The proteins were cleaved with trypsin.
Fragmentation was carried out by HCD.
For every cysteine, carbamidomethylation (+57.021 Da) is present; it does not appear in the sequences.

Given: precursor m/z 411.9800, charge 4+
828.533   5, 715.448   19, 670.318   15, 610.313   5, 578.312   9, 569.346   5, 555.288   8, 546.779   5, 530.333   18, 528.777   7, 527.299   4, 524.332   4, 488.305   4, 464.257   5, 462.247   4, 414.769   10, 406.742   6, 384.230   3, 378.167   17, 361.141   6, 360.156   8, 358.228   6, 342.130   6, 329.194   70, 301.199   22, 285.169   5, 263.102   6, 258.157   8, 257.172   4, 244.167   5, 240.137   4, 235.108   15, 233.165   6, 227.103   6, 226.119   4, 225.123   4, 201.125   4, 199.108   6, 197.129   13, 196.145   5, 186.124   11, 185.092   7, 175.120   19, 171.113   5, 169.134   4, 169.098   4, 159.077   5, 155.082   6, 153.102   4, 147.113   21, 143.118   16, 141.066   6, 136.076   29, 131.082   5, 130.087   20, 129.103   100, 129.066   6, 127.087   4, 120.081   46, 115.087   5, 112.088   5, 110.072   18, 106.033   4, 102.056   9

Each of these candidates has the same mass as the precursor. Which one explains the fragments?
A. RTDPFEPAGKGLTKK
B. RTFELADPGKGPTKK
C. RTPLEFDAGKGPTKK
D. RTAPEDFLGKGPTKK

Answer: D (RTAPEDFLGKGPTKK). Ion matches (b and y): 2 for A, 5 for B, 5 for C and 11 for D.

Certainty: fairly confident, 90%
Fragment matches: 102.056 is E immonium, 112.088 is R-NH3 immonium, 120.081 is F immonium, 129.103 is y_1-H2O, 130.087 is y_1-NH3, 147.113 is y_1, 258.157 is b_2, 301.199 is a_3, 329.194 is b_3, 342.130 is internal PED, 358.228 is y_7++, 414.769 is y_8++, 488.305 is y_9++, 527.299 is a_5, 530.333 is y_5, 555.288 is b_5, 670.318 is b_6, 715.448 is y_7, 828.533 is y_8